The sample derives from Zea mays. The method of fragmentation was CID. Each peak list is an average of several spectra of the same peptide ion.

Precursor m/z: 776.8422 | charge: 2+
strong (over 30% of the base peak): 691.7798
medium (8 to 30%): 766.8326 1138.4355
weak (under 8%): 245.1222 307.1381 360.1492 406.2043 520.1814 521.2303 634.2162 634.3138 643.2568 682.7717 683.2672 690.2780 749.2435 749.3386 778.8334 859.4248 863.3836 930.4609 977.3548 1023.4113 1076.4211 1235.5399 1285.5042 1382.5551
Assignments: 307.1381 [y2 +C(+57.02)K] | 406.2043 [y3 +V] | 521.2303 [y4 +D] | 634.3138 [y5 +I] | 749.3386 [y6 +D] | 863.3836 [y7 +N] | 1023.4113 [y8 +C(+57.02)] | 1138.4355 [y9 +D] | 1285.5042 [y10 +F] | 643.2568 [y10^2] | 1382.5551 [y11 +P] | 691.7798 [y11^2] | 690.2780 [b6] | 682.7717 [y11-H2O^2] | 683.2672 [y11-NH3^2] | 245.1222 [internal-PF] | 360.1492 [internal-PFD] | 520.1814 [internal-PFDC(+57.02)] | 634.2162 [internal-PFDC(+57.02)N] | 749.2435 [internal-PFDC(+57.02)ND]
Matches:
  GLPFDC(+57.02)NDIDVC(+57.02)K (0.99)
Modifications: carbamidomethylation on C6 and carbamidomethylation on C12
Backbone bonds with an ion: 10 of 12
Order not shown by the fragments: G1-L2, C12-K13